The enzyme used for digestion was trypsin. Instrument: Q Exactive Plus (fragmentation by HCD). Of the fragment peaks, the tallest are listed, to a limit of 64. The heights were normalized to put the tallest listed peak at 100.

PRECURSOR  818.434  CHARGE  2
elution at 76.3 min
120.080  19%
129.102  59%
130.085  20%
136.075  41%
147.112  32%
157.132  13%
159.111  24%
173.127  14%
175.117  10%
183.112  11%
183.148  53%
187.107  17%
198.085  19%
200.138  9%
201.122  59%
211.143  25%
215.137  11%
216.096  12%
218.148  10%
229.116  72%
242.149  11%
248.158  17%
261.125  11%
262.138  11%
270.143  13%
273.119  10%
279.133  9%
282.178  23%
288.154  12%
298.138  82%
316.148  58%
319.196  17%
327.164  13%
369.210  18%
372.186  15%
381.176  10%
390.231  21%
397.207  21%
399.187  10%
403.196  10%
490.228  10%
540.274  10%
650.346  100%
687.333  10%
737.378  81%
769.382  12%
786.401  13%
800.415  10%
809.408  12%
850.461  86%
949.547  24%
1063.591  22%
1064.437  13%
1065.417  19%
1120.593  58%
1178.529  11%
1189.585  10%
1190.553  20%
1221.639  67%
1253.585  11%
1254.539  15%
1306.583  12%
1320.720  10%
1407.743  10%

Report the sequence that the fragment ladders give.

Given a precursor m/z of 818.434 and a charge of 2+, the neutral mass equals 1634.853 Da.

Take water plus a proton (19.018) as the start and read the y series from the C-terminus:
y1 147.112: +128.094 = K
y2 248.158: +101.046 = T
y3 319.196: +71.038 = A
y4 390.231: +71.035 = A
y6 650.346: +260.115 = a gap that fits L/I + M(+15.99), or P + Y (order open)
y7 737.378: +87.032 = S
y8 850.461: +113.083 = L/I
y 1120.593: +270.132 = a gap that fits N + R (order open)
y 1221.639: +101.046 = T
y 1320.720: +99.081 = V
y 1407.743: +87.023 = S
Gap from the last y ion to MH+: 228.12 = a gap that fits D + L/I, or E + V (order open)

Take a proton (1.007) as the start and read the b series from the N-terminus:
b2 229.116: +228.109 = a gap that fits D + L/I, or E + V, or M + P (order open)
b3 316.148: +87.032 = S
b 687.333: +371.185 = a gap that this step does not resolve
b 786.401: +99.068 = V

Between the cleavages of b 687.333 and y 1120.593, by the precursor mass: 171.06 = a gap that fits G + N (order open)

These singly charged ions give only part of the sequence: <gap 228.109>SVT<gap 171.06>VLS<gap 260.115>AATK. Mass does not tell L from I, so L stands for either.

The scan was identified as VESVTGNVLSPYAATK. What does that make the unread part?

VE weighs 228.111, for the gap of 228.109.
GN weighs 171.064, for the gap of 171.06.
PY weighs 260.116, for the gap of 260.115.
Total: 1634.852 Da calculated, 1634.853 Da from the precursor.

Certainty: high
Peak identities:
y1	147.112
y2	248.158
y3	319.196
y4	390.231
y6	650.346
y7	737.378
y8	850.461
y11	1120.593
y12	1221.639
y13	1320.720
y14	1407.743
b2	229.116
b3	316.148
b7	687.333
b8	786.401
y1-18	129.102
y1-17	130.085
b3-18	298.138
b4-18	397.207
a2	201.122
a3	288.154
internal-SV-28	159.111
internal-SV	187.107
internal-TGN	273.119
internal-VTGN	372.186
internal-PYAA	403.196
immonium Y	136.075